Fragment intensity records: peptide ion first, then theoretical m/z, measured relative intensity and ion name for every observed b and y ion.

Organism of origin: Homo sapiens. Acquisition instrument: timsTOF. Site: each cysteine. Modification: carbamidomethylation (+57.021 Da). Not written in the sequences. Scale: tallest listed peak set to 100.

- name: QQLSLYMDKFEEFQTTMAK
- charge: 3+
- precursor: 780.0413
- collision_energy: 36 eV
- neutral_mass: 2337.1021
#m/e	height	Ion
257.124	43	b2
349.190	70	y3
450.238	56	y4
551.286	56	y5
616.287	38	y10^2
679.344	37	y6
680.334	35	y11^2
737.848	100	y12^2
803.368	21	y13^2
826.413	52	y7
884.900	67	y14^2
941.442	34	y15^2
955.455	42	y8
984.958	54	y16^2
1041.500	61	y17^2
1060.987	40	b17^2
1084.498	21	y9
1107.550	35	b9
1231.566	25	y10
//

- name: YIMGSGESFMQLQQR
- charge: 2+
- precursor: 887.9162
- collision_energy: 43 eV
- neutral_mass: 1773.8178
#m/e	height	Ion
277.155	100	b2
544.320	92	y4
672.379	77	y5
803.419	84	y6
950.488	27	y7
1166.562	31	y9
1231.512	29	b11
1344.596	32	b12
1367.637	58	y12
1498.678	44	y13
//

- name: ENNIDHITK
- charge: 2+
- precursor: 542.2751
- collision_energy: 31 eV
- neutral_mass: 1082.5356
#m/e	height	Ion
248.160	58	y2
498.303	30	y4
586.247	64	b5
613.330	66	y5
723.306	62	b6
726.414	48	y6
836.390	100	b7
840.457	34	y7
954.500	90	y8
//

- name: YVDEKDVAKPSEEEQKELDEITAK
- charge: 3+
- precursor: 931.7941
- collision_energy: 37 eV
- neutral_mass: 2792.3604
#m/e	height	Ion
561.324	24	y5
676.351	33	y6
745.854	100	b13^2
750.330	87	b6
789.435	48	y7
938.452	100	b16^2
972.992	65	y17^2
1117.029	49	b19^2
//

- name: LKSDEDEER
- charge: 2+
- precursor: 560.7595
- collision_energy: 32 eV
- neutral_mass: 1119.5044
#m/e	height	Ion
304.162	63	y2
433.204	61	y3
548.231	31	y4
688.315	70	b6
792.301	34	y6
879.333	100	y7
1007.428	12	y8
//

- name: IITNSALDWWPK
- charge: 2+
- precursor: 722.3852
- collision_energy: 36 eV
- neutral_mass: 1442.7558
#m/e	height	Ion
430.245	55	y3
529.298	52	b5
600.335	24	b6
616.324	76	y4
731.351	28	y5
828.446	65	b8
844.435	15	y6
915.472	100	y7
1002.504	42	y8
1217.595	71	y10
//

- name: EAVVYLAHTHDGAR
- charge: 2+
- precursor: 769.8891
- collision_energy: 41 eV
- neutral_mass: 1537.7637
#m/e	height	Ion
201.087	66	b2
300.155	44	b3
303.178	50	y3
399.224	79	b4
418.204	90	y4
555.263	41	y5
562.287	92	b5
656.311	100	y6
675.371	35	b6
793.370	83	y7
864.407	68	y8
883.467	41	b8
977.491	57	y9
1140.554	38	y10
1239.623	26	y11
//

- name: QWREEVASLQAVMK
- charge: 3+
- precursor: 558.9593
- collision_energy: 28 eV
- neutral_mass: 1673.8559
#m/e	height	Ion
414.704	100	b6^2
471.246	40	b3
576.317	56	y5
600.289	71	b4
614.309	82	b10^2
649.828	72	b11^2
680.866	90	y12^2
689.401	92	y6
729.331	64	b5
764.882	81	b13^2
773.906	23	y13^2
776.433	78	y7
828.400	27	b6
847.471	49	y8
899.437	52	b7
986.469	9	b8
//

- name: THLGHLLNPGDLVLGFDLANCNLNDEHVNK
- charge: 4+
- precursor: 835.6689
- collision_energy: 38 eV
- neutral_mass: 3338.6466
#m/e	height	Ion
261.156	35	y2
352.198	7	b3
360.224	22	y3
409.219	18	b4
443.748	62	b8^2
520.785	29	b10^2
546.278	37	b5
578.299	73	b11^2
626.326	33	y5
634.841	100	b12^2
659.362	32	b6
678.802	57	y11^2
684.375	83	b13^2
714.320	56	y12^2
740.917	24	b14^2
741.353	29	y6
769.428	35	b15^2
770.862	25	y13^2
772.446	22	b7
828.376	41	y14^2
855.396	27	y7
886.489	34	b8
901.910	43	y15^2
930.421	39	y16^2
968.480	15	y8
986.963	60	y17^2
992.536	28	b19^2
1036.497	31	y18^2
1082.522	8	y9
1155.591	18	b11
1227.589	27	y22^2
1242.553	26	y10
1268.675	13	b12
1284.611	20	y23^2
1356.596	35	y11
1427.633	20	y12
//